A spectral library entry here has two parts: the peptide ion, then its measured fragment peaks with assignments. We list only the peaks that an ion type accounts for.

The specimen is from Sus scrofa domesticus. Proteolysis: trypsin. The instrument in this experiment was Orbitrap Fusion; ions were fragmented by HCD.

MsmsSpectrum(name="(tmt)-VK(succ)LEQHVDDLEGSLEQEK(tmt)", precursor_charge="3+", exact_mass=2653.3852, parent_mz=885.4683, peaks=[
    (101.071, 6, "Q immonium"),
    (110.071, 37, "H immonium"),
    (230.170, 100, "tag ion"),
    (301.243, 7, "a1"),
    (329.238, 11, "b1"),
    (376.275, 54, "y1"),
    (505.318, 11, "y2"),
    (532.800, 19, "b6++"),
    (557.349, 11, "b2"),
    (633.374, 11, "y3"),
    (639.848, 8, "b8++"),
    (670.431, 6, "b3"),
    (697.360, 34, "b9++"),
    (745.398, 7, "y4-NH3"),
    (799.474, 14, "b4"),
    (875.495, 5, "y5"),
    (927.533, 31, "b5"),
    (1019.555, 16, "y7"),
    (1148.597, 8, "y8")
])
Confidence in the match: 0.90

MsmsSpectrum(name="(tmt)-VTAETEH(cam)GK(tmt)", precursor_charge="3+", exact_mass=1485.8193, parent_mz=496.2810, peaks=[
    (102.055, 11, "E immonium"),
    (110.071, 42, "H immonium"),
    (230.170, 100, "tag ion"),
    (301.243, 18, "a1"),
    (314.192, 29, "y3++"),
    (329.239, 16, "b1"),
    (376.276, 21, "y1"),
    (378.713, 23, "y4++"),
    (420.232, 14, "y5-H2O++"),
    (429.237, 30, "y5++"),
    (430.287, 15, "b2"),
    (433.297, 24, "y2"),
    (484.753, 8, "y6-H2O++"),
    (490.276, 9, "precursor-H2O+++"),
    (493.760, 8, "y6++"),
    (501.324, 15, "b3"),
    (529.279, 9, "y7++"),
    (570.794, 10, "y8-H2O++"),
    (579.800, 26, "y8++"),
    (627.376, 14, "y3"),
    (630.365, 20, "b4"),
    (756.419, 10, "y4"),
    (857.469, 12, "y5")
])
Confidence in the match: 0.90

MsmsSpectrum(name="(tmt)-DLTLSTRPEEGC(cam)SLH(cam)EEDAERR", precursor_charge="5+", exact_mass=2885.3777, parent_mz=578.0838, peaks=[
    (102.055, 15, "E immonium"),
    (110.071, 34, "H immonium"),
    (112.087, 13, "R-NH3 immonium"),
    (133.043, 15, "C(cam) immonium"),
    (157.108, 9, "y1-H2O"),
    (166.113, 22, "y2++"),
    (175.119, 82, "y1"),
    (199.108, 7, "int PE-CO"),
    (201.123, 7, "int LS"),
    (227.102, 8, "int PE"),
    (230.170, 66, "tag ion"),
    (266.153, 100, "y4++"),
    (296.136, 7, "int H(cam)E-CO"),
    (324.130, 17, "int H(cam)E"),
    (331.219, 10, "y2"),
    (345.196, 56, "b1"),
    (366.835, 33, "y8+++"),
    (388.187, 7, "y6++"),
    (430.285, 14, "a2"),
    (443.235, 10, "y3-NH3"),
    (452.709, 24, "y7++"),
    (458.280, 47, "b2"),
    (508.799, 14, "b7++"),
    (514.275, 7, "y4-NH3"),
    (531.297, 10, "y4"),
    (541.237, 23, "y8-NH3++"),
    (541.318, 12, "b3-H2O"),
    (549.749, 41, "y8++"),
    (559.327, 44, "b3"),
    (568.199, 16, "int H(cam)EED"),
    (606.291, 11, "y9++"),
    (621.848, 16, "b9++"),
    (622.348, 18, "b9++ isotope"),
    (649.806, 11, "y10++"),
    (650.311, 12, "y10++ isotope"),
    (672.411, 14, "b4"),
    (686.368, 22, "b10++"),
    (714.879, 28, "b11++"),
    (738.998, 9, "y18+++"),
    (739.330, 17, "y18+++ isotope"),
    (758.340, 16, "y12++"),
    (759.441, 12, "b5"),
    (786.031, 16, "b18+++"),
    (794.893, 15, "b12++"),
    (829.402, 14, "b13-H2O++"),
    (838.410, 28, "b13++"),
    (887.383, 11, "y14++"),
    (894.954, 9, "b14++"),
    (895.453, 15, "b14++ isotope"),
    (935.905, 9, "y15++"),
    (936.402, 12, "y15++ isotope")
])
Confidence in the match: 0.90

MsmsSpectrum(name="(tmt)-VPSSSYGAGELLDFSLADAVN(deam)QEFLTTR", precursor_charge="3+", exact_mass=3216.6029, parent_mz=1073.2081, peaks=[
    (120.081, 44, "F immonium"),
    (136.075, 34, "Y immonium"),
    (175.119, 28, "y1"),
    (185.092, 10, "int PS"),
    (187.071, 41, "int GE"),
    (227.175, 15, "int LL"),
    (229.117, 18, "int LD"),
    (230.170, 100, "tag ion"),
    (235.107, 22, "int FS"),
    (258.108, 29, "int QE"),
    (276.166, 17, "y2"),
    (300.155, 31, "int GEL"),
    (301.243, 21, "a1"),
    (315.131, 12, "int GAGE"),
    (329.238, 87, "b1"),
    (342.203, 14, "int LLD"),
    (377.214, 44, "y3"),
    (490.299, 14, "y4"),
    (600.352, 15, "b4"),
    (637.366, 32, "y5"),
    (669.376, 25, "b5-H2O"),
    (687.387, 28, "b5"),
    (766.406, 30, "y6"),
    (822.453, 14, "a6"),
    (850.449, 55, "b6"),
    (877.441, 18, "y7-NH3"),
    (894.466, 92, "y7"),
    (907.471, 60, "b7"),
    (978.509, 61, "b8"),
    (1009.494, 87, "y8"),
    (1035.529, 34, "b9"),
    (1108.562, 25, "y9"),
    (1164.570, 95, "b10"),
    (1179.599, 19, "y10"),
    (1277.655, 24, "b11"),
    (1294.634, 29, "y11"),
    (1365.661, 21, "y12")
])
Confidence in the match: 0.99